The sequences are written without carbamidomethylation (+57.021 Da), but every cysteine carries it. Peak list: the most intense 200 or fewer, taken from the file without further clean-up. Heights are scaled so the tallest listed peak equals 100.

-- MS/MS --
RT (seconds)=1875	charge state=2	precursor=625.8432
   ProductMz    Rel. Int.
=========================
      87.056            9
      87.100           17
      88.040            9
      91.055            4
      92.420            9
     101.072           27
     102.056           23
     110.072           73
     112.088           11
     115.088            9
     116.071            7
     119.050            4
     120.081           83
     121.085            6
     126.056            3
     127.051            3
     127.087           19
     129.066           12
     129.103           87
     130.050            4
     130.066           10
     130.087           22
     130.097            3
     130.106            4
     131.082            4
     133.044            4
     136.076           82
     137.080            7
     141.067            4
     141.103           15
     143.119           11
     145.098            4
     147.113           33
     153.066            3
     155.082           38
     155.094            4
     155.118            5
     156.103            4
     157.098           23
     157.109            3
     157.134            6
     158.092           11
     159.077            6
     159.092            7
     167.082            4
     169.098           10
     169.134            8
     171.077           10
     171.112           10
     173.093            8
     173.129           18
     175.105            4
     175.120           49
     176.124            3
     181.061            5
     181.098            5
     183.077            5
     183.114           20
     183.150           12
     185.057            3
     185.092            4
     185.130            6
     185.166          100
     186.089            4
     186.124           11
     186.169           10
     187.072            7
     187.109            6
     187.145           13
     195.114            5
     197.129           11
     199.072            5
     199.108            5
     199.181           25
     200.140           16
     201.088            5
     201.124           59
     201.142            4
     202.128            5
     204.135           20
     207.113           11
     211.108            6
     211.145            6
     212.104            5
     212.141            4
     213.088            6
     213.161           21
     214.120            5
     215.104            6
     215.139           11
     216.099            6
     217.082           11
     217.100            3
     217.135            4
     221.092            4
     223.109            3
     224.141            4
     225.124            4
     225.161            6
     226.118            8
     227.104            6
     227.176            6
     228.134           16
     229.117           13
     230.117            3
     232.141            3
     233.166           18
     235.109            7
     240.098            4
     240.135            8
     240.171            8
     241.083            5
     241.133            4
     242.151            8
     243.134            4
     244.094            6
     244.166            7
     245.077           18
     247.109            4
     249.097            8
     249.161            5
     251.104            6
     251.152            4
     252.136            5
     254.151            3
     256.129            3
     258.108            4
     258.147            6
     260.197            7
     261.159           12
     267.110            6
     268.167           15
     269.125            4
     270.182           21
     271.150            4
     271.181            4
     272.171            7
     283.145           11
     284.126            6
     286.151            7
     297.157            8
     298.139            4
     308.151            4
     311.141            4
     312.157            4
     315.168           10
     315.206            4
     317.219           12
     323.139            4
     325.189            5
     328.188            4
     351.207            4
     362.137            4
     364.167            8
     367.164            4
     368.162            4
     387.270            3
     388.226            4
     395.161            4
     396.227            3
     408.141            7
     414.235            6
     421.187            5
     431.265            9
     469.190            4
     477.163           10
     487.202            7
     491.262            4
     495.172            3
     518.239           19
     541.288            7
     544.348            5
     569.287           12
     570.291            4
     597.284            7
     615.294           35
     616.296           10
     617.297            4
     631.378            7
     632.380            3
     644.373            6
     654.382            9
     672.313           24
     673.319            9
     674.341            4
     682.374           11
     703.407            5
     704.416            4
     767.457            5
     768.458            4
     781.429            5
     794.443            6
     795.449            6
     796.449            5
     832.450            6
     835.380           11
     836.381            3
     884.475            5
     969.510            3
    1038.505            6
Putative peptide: LVDEYSLNLGK
Posterior probability: 99%
Close rivals: none close
Mods: none
Share of listed intensity explained: 26%
Backbone bonds with an ion: 9 of 10
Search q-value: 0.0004
Protein: hexokinase (HK1, H0V6T6)
Location: 730-740
Species: Cavia porcellus
Measured neutral mass: 1249.672 Da
Peak assignments: 87.056 -> imm N, 88.040 -> imm D, 102.056 -> imm E, 129.103 -> y1-H2O, 130.087 -> y1-NH3, 136.076 -> imm Y, 137.080 -> imm Y iso1, 147.113 -> y1, 185.166 -> a2, 186.124 -> y2-H2O, 186.169 -> a2 iso1, 187.109 -> y2-NH3, 204.135 -> y2, 213.161 -> b2, 297.157 -> int SLN-H2O, 315.168 -> int SLN, 317.219 -> y3, 328.188 -> b3, 408.141 -> int DEY, 414.235 -> y4-NH3, 431.265 -> y4, 495.172 -> int DEYS, 544.348 -> y5, 631.378 -> y6, 632.380 -> y6 iso1, 794.443 -> y7, 1038.505 -> y9
Apparently also in the isolation window: GVLFYGPPGCGK, 2+, precursor 626.32. Ions: 157.098 -> b2, 270.182 -> b3, 364.167 -> y3, 421.187 -> y4, 518.239 -> y5, 615.294 -> y6, 672.313 -> y7, 835.380 -> y8

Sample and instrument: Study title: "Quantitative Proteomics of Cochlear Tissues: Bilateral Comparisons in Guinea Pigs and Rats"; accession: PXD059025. Species in the dataset: Rattus norvegicus and Cavia porcellus. Recorded for this sample: run type: fraction series; material: cochlea (whole tissue); health: healthy; extract: SDS-PAGE in-gel trypsin digest; fraction: gel slice 3. Peptides were produced with trypsin as the protease. Data were collected with HCD fragmentation on Q Exactive.